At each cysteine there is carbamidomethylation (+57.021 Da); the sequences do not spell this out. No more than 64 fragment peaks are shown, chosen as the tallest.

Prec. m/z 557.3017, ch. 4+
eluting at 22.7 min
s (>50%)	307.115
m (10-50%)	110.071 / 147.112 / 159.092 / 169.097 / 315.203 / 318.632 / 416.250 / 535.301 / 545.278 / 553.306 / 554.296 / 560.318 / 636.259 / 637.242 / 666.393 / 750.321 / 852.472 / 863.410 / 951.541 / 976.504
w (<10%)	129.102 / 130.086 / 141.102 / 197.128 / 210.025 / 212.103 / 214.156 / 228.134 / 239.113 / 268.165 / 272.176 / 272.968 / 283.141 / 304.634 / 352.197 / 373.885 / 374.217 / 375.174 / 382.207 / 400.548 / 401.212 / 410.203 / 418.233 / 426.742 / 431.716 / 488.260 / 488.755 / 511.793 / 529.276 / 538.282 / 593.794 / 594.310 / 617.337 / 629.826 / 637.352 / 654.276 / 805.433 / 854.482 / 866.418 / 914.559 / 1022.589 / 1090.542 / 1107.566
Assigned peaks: 147.112 [y1]; 315.203 [y3]; 416.250 [y4]; 553.306 [y5]; 666.393 [y6]; 852.472 [y7]; 426.742 [y7(2+)]; 951.541 [y8]; 1022.589 [y9]; 511.793 [y9(2+)]; 560.318 [y10(2+)]; 373.885 [y10(3+)]; 617.337 [y11(2+)]; 654.276 [b5]; 1107.566 [b9]; 129.102 [y1-H2O]; 130.086 [y1-NH3]; 535.301 [y5-H2O]; 418.233 [y7-NH3(2+)]; 636.259 [b5-H2O]; 637.242 [b5-NH3]; 318.632 [b5-H2O(2+)]; 750.321 [b6-NH3]; 375.174 [b6-H2O(2+)]; 863.410 [b7-NH3]; 431.716 [b7-H2O(2+)]; 976.504 [b8-NH3]; 488.260 [b8-H2O(2+)]; 488.755 [b8-NH3(2+)]; 1090.542 [b9-NH3]; 545.278 [b9-H2O(2+)]; 629.826 [b11-NH3(2+)]; 214.156 [a2]; 141.102 [internal-PA-CO]; 169.097 [internal-PA]; 212.103 [internal-NP]; 228.134 [internal-LN]; 239.113 [internal-HT]; 268.165 [internal-PAV]; 283.141 [internal-NPA]; 352.197 [internal-IHT]; 382.207 [internal-NPAV]; 110.071 [immonium H]; 159.092 [immonium W]
Putative IDs:
* QLCDHILLNPAVWIHTPAK | near certain, 99%
Molecular formula: C102H160N28O26S; Error: -0.1 ppm; Bond coverage: 11 of 18; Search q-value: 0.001; Source protein: Lipopolysaccharide-responsive and beige-like anchor protein (Lrba, Q9ESE1); Protein positions: 567-585; Species: Mus musculus; Precursor neutral mass: 2225.178 Da; Order not fixed by the main ion series: Q1-H5, P17-A18

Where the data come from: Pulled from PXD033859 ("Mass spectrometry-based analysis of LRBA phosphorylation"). Source species: Mus musculus. The sample: strain: HEK293T; extract: trypsin digest. Proteolysis: trypsin. Measured on Orbitrap Fusion Lumos.